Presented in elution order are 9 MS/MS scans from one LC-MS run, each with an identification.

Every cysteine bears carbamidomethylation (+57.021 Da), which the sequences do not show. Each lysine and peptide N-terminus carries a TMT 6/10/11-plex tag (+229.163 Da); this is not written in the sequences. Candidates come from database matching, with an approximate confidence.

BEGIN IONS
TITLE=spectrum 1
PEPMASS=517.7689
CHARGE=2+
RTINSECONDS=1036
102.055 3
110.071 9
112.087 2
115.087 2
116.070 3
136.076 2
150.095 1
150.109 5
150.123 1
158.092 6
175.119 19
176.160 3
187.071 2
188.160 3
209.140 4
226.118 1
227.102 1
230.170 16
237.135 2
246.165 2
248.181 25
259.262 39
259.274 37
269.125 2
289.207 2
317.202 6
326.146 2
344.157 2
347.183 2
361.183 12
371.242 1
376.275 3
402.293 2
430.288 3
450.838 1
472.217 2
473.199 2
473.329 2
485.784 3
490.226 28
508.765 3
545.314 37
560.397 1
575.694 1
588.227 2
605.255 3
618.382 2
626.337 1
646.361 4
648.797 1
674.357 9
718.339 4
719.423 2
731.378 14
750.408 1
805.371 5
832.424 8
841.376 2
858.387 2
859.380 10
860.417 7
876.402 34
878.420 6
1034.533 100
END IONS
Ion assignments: precursor = 1034.533; b3 = 545.314; y4 = 490.226; y1 = 175.119; tag ion = 230.170; b5 = 731.378; y3 = 361.183; b4 = 674.357; a6 = 832.424; b6 = 860.417; b1 = 317.202; y1-NH3 = 158.092; a4 = 646.361; y6 = 718.339; imm. E = 102.055; b2 = 430.288; precursor-H2O++ = 508.765; y5 = 605.255; a1 = 289.207; imm. R-NH3 = 112.087; y4-H2O = 472.217; a2 = 402.293; y3-NH3 = 344.157; y5-NH3 = 588.227; y4-NH3 = 473.199
Candidate peptides:
- SLDEGER - 99%
Theoretical neutral mass: 1033.5243 Da
Share of listed intensity explained: 57%
Stretches of unproven order: none

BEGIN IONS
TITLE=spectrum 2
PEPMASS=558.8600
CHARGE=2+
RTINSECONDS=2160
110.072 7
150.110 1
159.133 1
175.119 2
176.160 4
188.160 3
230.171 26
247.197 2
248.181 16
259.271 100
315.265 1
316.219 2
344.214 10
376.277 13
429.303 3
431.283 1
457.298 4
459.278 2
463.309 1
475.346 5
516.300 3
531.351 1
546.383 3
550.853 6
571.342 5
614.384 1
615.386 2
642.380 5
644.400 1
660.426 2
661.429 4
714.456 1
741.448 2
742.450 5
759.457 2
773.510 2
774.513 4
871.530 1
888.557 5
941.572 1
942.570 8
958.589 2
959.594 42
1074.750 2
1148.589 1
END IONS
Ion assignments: tag ion = 230.171; y1 = 376.277; b5 = 642.380; b4 = 571.342; y2 = 475.346; b3 = 457.298; a3 = 429.303; y3 = 546.383; y4 = 660.426; b6 = 741.448; a5 = 614.384
Candidate peptides:
- AGVNAVK - 90%
Theoretical neutral mass: 1115.7068 Da
Share of listed intensity explained: 22%
Stretches of unproven order: A1-V3

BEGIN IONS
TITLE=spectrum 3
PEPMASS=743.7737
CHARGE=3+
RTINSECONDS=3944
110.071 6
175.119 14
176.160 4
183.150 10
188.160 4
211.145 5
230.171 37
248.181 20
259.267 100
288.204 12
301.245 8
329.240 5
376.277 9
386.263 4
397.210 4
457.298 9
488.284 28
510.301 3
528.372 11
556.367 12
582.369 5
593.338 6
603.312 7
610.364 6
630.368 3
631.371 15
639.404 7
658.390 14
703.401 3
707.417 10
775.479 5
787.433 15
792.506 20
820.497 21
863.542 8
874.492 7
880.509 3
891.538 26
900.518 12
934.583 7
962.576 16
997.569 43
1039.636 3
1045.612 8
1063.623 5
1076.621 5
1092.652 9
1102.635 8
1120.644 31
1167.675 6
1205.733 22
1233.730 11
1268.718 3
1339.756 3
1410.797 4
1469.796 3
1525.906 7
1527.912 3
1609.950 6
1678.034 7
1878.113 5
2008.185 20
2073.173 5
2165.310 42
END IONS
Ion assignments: tag ion = 230.171; y4 = 488.284; y1 = 175.119; y2 = 288.204; b4 = 556.367; a4 = 528.372; b3 = 457.298; a1 = 301.245; y5 = 603.312; b5-CH4SO = 639.404; b13-CH4SO = 1678.034; y13-CH4SO = 1609.950; b15-CH4SO = 1878.113; b1 = 329.240; b2 = 386.263; b5 = 703.401; b8-CH4SO = 880.509
Candidate peptides:
- VGAVM(ox)PSGLVIKDAELR - 90%
Theoretical neutral mass: 2228.2968 Da
Share of listed intensity explained: 23%
Stretches of unproven order: P6-K12, A14-E15

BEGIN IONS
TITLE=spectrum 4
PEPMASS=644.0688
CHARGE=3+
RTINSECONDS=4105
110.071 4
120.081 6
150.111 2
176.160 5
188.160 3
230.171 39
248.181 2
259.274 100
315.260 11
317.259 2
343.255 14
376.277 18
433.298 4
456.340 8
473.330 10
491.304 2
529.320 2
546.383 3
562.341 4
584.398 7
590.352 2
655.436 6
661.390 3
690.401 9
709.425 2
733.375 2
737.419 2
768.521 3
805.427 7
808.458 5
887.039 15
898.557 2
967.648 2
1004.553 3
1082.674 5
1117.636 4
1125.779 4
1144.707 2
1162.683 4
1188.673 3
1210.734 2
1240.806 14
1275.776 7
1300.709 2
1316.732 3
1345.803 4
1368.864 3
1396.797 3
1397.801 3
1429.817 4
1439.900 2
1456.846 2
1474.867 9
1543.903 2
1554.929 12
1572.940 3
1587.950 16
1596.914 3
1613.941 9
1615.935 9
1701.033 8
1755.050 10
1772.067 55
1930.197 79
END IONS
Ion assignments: precursor = 1930.197; tag ion = 230.171; y1 = 376.277; y10 = 1587.950; b1 = 343.255; b7 = 1240.806; b10 = 1554.929; a1 = 315.260; y4 = 690.401; y9 = 1474.867; b2 = 456.340; b3 = 584.398; y7 = 1275.776; y5 = 805.427; b4 = 655.436; y3 = 562.341; b6 = 1125.779; y6 = 1162.683; b5 = 768.521; b8 = 1368.864; b9 = 1439.900; y2 = 491.304; y9-H2O = 1456.846
Candidate peptides:
- IIQALKDQADK - 99%
Theoretical neutral mass: 1929.1867 Da
Share of listed intensity explained: 47%
Stretches of unproven order: none

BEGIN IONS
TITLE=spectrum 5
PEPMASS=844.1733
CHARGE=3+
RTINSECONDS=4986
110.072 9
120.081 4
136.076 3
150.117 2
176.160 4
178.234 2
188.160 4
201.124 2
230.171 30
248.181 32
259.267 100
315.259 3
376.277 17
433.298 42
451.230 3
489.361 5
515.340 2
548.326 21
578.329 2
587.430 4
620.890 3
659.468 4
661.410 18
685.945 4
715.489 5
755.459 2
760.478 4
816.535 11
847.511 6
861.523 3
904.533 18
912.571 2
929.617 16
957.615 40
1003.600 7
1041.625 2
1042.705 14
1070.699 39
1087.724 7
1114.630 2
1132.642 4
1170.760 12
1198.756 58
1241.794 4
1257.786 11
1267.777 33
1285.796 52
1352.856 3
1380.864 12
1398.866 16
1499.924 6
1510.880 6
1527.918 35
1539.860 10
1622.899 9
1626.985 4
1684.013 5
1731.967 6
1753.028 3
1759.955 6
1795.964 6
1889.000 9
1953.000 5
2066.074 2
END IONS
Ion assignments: b6 = 1198.756; b7 = 1285.796; y2 = 433.298; b4 = 957.615; b5 = 1070.699; b9 = 1527.918; b7-H2O = 1267.777; tag ion = 230.171; y3 = 548.326; y7 = 904.533; y4 = 661.410; y1 = 376.277; a4 = 929.617; b8 = 1398.866; a5 = 1042.705; a6 = 1170.760; b8-H2O = 1380.864; a3 = 816.535; y8 = 1003.600; a9 = 1499.924; y6 = 847.511; b9-NH3 = 1510.880; b11 = 1684.013; b2 = 715.489; y5 = 760.478; b10 = 1626.985; y9 = 1132.642; b1 = 587.430; b12-H2O = 1753.028; int(SL) = 201.124; y9-H2O = 1114.630; b9-H2O++ = 755.459
Candidate peptides:
- KQELLQSLEVGSVLDGK - 99%
Theoretical neutral mass: 2529.4986 Da
Share of listed intensity explained: 67%
Stretches of unproven order: E3-L4

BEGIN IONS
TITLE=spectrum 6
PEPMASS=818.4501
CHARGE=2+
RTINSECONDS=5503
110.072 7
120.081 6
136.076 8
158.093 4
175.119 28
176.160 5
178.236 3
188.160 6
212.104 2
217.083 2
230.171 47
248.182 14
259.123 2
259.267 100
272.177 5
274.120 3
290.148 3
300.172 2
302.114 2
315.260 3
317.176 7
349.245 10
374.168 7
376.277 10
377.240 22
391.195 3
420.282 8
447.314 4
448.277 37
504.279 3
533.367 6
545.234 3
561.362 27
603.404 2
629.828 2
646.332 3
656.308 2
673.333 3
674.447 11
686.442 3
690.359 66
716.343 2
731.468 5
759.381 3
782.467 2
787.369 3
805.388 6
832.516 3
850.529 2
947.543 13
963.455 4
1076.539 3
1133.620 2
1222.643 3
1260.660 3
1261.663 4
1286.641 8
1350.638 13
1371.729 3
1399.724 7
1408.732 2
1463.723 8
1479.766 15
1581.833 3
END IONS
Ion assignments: y5 = 690.359; tag ion = 230.171; b2 = 448.277; y1 = 175.119; b3 = 561.362; b1 = 377.240; b4 = 674.447; a1 = 349.245; a2 = 420.282; y3-NH3 = 374.168; imm. F = 120.081; a3 = 533.367; int(WI-CO) = 272.177; b5 = 731.468; y1-NH3 = 158.093; b6 = 832.516; y2 = 290.148; y3 = 391.195; y5-NH3 = 673.333; y4 = 504.279; y6-NH3 = 787.369; int(TD) = 217.083; int(WI) = 300.172
Candidate peptides:
- FAIIGTNWITDR - 90%
Theoretical neutral mass: 1634.8983 Da
Share of listed intensity explained: 51%
Stretches of unproven order: none

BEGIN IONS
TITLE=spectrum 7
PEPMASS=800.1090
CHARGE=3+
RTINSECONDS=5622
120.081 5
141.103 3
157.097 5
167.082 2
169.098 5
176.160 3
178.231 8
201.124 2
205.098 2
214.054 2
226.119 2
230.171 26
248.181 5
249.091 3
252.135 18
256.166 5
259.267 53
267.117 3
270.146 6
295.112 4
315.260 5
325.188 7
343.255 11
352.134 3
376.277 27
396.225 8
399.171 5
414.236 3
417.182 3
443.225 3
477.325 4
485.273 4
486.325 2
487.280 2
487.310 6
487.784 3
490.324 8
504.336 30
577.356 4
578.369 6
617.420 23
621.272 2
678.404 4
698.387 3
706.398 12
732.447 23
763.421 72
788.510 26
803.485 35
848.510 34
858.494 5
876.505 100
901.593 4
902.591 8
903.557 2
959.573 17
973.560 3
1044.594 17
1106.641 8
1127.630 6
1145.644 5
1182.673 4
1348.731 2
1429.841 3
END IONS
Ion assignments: b6 = 876.505; b5 = 763.421; y5 = 803.485; a6 = 848.510; y2 = 504.336; y1 = 376.277; tag ion = 230.171; y3 = 617.420; y4 = 732.447; int(PAT-H2O) = 252.135; b8 = 1044.594; y7 = 959.573; b4 = 706.398; b1 = 343.255; b2 = 490.324; y8 = 1106.641; int(PAT) = 270.146; b9-H2O = 1127.630; y2-NH3 = 487.310; imm. F = 120.081; a1 = 315.260; int(PA) = 169.098; b6-H2O = 858.494; b9 = 1145.644; int(GV) = 157.097; b3 = 577.356; a4 = 678.404; int(M(ox)F) = 295.112; int(PA-CO) = 141.103; b7 = 973.560; int(PATM(ox)) = 417.182; int(TM(ox)) = 249.091; int(M(ox)F-CO) = 267.117; int(M(ox)FG) = 352.134; int(FG) = 205.098; y2-H2O = 486.325; int(PATM(ox)FG) = 621.272
Candidate peptides:
- IFSEGLPATM(ox)FGVADIQK - 99%
Theoretical neutral mass: 2397.3020 Da
Share of listed intensity explained: 75%
Stretches of unproven order: G12-V13

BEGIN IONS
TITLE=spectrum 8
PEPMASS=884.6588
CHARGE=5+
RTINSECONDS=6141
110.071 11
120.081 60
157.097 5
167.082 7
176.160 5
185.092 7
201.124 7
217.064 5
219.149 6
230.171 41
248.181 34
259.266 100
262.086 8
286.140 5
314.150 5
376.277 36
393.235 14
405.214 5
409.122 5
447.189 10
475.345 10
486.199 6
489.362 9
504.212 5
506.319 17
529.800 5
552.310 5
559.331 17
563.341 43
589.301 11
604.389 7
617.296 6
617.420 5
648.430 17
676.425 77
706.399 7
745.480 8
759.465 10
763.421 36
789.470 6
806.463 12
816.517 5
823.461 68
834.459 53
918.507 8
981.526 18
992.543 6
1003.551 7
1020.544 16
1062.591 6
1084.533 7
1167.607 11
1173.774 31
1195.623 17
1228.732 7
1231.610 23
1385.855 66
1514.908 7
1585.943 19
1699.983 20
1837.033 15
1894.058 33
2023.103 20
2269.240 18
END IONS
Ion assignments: b4 = 676.425; b5 = 823.461; y8 = 1385.855; imm. F = 120.081; b3 = 563.341; tag ion = 230.171; y1 = 376.277; y13 = 1894.058; y6 = 1173.774; b8 = 1231.610; y11 = 1699.983; y14 = 2023.103; y10 = 1585.943; y16 = 2269.240; b2 = 506.319; a4 = 648.430; b7-CH4SO = 1020.544; y12 = 1837.033; b1 = 393.235; imm. H = 110.071; b8-CH4SO = 1167.607; b5-CH4SO = 759.465; int(PSFD) = 447.189; y2 = 489.362; int(M(ox)N) = 262.086; y4 = 745.480; int(PS) = 185.092; b7 = 1084.533; y9 = 1514.908; int(PS-H2O) = 167.082; y14-NH3++ = 1003.551; int(PSFDGI) = 617.296; int(GV) = 157.097; y5 = 816.517; y3 = 617.420; int(M(ox)M(ox)N) = 409.122; int(DGI) = 286.140; int(PSFDG) = 504.212
Candidate peptides:
- YIGIM(ox)M(ox)NFFGVPSFDGIFVEGHNAEPDKAQQIK - 99%
Theoretical neutral mass: 4418.2688 Da
Share of listed intensity explained: 66%
Stretches of unproven order: M6-N7, F9-I17, F18-V19, P26-D27

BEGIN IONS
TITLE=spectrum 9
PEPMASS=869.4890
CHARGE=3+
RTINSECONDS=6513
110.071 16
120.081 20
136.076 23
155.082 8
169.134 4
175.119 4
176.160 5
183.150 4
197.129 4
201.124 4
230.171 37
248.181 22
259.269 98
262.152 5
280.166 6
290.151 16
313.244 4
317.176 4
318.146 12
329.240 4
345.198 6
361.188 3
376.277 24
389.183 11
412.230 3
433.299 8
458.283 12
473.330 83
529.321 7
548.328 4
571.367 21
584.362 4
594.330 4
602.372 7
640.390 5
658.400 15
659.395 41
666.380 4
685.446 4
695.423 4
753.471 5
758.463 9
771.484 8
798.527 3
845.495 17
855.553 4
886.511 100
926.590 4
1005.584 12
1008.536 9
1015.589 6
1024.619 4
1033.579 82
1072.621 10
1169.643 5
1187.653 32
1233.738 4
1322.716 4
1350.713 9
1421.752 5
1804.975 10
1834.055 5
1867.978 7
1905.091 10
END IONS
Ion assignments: b6 = 886.511; y2 = 473.330; b7 = 1033.579; y4 = 659.395; tag ion = 230.171; b9 = 1187.653; y1 = 376.277; imm. Y = 136.076; b3 = 571.367; imm. F = 120.081; y6 = 845.495; b4 = 658.400; b2 = 458.283; a7 = 1005.584; int(PGY) = 318.146; int(PGYA) = 389.183; y9 = 1072.621; b10 = 1350.713; y5 = 758.463; int(PG) = 155.082; b5 = 771.484; y3 = 602.372; b1 = 345.198; b4-H2O = 640.390; b9-H2O = 1169.643; b11 = 1421.752; b5-H2O = 753.471; y3-H2O = 584.362; int(IS) = 201.124; a10 = 1322.716
Candidate peptides:
- DLISLDFPGYAIGGLSVGEPK - 99%
Theoretical neutral mass: 2605.4409 Da
Share of listed intensity explained: 68%
Stretches of unproven order: P8-G9, G13-L15

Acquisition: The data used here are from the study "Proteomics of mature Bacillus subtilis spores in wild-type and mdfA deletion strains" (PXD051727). The sample was taken from Bacillus subtilis PY79. The study asks how metabolic differentiation during sporulation, which depends on the mdfA (yjbA) gene, affects the proteome of mature Bacillus subtilis spores. Wild-type and mdfA deletion spores were labelled with two TMT10plex tags (129C and 130N), combined, and split into eight high-pH reversed-phase fractions. The sample: strain: PY79; material: mature spores; extract: high pH reversed-phase peptide fraction; fraction: 6. Protein digestion was performed with trypsin. The instrument used was Orbitrap Fusion.